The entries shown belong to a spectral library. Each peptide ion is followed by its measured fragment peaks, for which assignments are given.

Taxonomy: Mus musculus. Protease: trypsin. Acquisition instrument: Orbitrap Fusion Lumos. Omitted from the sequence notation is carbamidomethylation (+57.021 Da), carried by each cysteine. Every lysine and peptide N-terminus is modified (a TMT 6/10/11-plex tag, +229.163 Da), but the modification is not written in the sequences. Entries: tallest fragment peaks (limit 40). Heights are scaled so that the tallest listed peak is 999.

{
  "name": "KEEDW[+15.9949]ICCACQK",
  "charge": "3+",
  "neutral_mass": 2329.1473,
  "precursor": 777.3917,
  "peak_list": [[133.043, 78, "imm(C(cam))"], [173.150, 40], [175.087, 37], [178.065, 70], [188.160, 37], [230.171, 556, "whole tag"], [248.181, 56], [270.161, 50], [344.742, 77], [358.740, 71, "b2²⁺"], [376.277, 293, "y1"], [392.107, 46, "CCA internal"], [409.264, 67], [423.261, 85, "b3²⁺"], [444.782, 185], [475.345, 40], [480.775, 999, "b4²⁺"], [487.309, 66, "y2-NH3"], [504.335, 132, "y2"], [567.815, 52], [581.812, 322, "b5²⁺"], [587.429, 45, "b1"], [624.357, 68], [638.354, 43, "b6²⁺"], [638.855, 53, "b6²⁺+i"], [664.366, 191, "y3"], [704.372, 43], [704.874, 44], [716.472, 42, "b2"], [718.370, 48, "b7²⁺"], [735.403, 139, "y4"], [802.416, 58], [803.415, 89], [806.425, 68], [895.433, 96, "y5"], [960.541, 204, "b4"], [1005.489, 40], [1055.464, 124, "y6"], [1162.615, 85, "b5"], [1353.615, 45]]
}
Posterior probability: 0.90

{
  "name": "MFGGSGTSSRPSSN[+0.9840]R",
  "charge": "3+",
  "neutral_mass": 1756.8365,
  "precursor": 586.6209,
  "peak_list": [[120.081, 155, "imm(F)"], [158.093, 111, "y1-NH3"], [173.150, 85], [175.119, 620, "y1"], [186.153, 72], [230.171, 999, "whole tag"], [248.181, 630], [333.216, 93, "a1"], [346.176, 73], [361.212, 158, "b1"], [376.276, 146], [390.202, 127], [464.211, 70, "y4"], [482.256, 155], [505.320, 244], [508.280, 115, "b2"], [522.790, 135], [537.837, 106], [554.306, 88], [561.264, 503, "y5"], [580.951, 85, "precursor-NH3³⁺"], [622.322, 160, "b4"], [625.791, 92, "y13²⁺"], [668.292, 227], [690.320, 66, "y14-H2O²⁺"], [699.324, 182, "y14²⁺"], [709.354, 132, "b5"], [766.377, 154, "b6"], [783.407, 97], [787.370, 79, "y7-NH3"], [792.367, 180, "b14²⁺"], [800.865, 150], [802.368, 242], [815.346, 84], [874.402, 114, "y8-NH3"], [943.438, 84], [1014.476, 201], [1015.477, 232], [1017.486, 199], [1233.547, 93, "y13-NH3"]]
}
Posterior probability: 0.99